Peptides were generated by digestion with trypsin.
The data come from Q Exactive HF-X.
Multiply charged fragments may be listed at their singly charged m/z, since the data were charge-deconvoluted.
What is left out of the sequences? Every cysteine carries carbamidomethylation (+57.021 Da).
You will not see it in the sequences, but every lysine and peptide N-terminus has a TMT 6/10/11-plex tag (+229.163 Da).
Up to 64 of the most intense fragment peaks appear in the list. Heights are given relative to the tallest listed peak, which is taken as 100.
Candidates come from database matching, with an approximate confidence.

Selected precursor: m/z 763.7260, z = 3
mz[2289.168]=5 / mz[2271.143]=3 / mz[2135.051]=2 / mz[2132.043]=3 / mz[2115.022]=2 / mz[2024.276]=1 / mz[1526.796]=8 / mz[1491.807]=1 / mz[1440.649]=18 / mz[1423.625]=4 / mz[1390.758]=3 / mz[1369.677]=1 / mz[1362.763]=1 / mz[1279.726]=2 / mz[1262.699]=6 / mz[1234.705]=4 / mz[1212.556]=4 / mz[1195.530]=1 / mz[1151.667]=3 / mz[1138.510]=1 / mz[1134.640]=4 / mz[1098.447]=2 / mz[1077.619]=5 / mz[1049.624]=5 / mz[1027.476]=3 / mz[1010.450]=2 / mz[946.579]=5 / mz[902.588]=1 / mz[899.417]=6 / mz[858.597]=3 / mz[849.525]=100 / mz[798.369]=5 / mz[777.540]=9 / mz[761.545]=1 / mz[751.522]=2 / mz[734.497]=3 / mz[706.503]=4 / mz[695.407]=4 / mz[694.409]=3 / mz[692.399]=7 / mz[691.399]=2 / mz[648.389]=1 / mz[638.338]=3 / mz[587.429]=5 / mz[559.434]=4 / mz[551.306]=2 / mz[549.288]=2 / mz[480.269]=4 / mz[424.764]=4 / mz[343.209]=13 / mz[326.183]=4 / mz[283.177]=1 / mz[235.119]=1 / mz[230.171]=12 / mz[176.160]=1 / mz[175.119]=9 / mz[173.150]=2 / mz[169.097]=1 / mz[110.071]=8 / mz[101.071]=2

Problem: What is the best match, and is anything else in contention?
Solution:
1. KFDPMGQQTCSAHPAR (confidence 99%)

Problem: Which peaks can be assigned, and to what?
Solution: y1 (175.119) | y3 (343.209) | y4 (480.269) | y5 (551.306) | y6 (638.338) | y7 (798.369) | y8 (899.417) | y9 (1027.476) | y11 (1212.556) | y13 (1440.649) | b1 (587.429) | b2 (734.497) | b3 (849.525) | b4 (946.579) | b5 (1077.619) | b6 (1134.640) | b7 (1262.699) | b8 (1390.758) | b9 (1491.807) | y3-NH3 (326.183) | y9-NH3 (1010.450) | y10-NH3 (1138.510) | y11-NH3 (1195.530) | y13-NH3 (1423.625) | a1 (559.434) | a2 (706.503) | a5 (1049.624) | a7 (1234.705) | a8 (1362.763) | prec (2289.168) | internal-PA (169.097) | internal-HP (235.119) | imm Q (101.071) | imm H (110.071) | tag ion (230.171)

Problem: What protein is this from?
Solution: H/ACA ribonucleoprotein complex subunit 3 (NOP10, Q9NPE3), residues 19 to 34.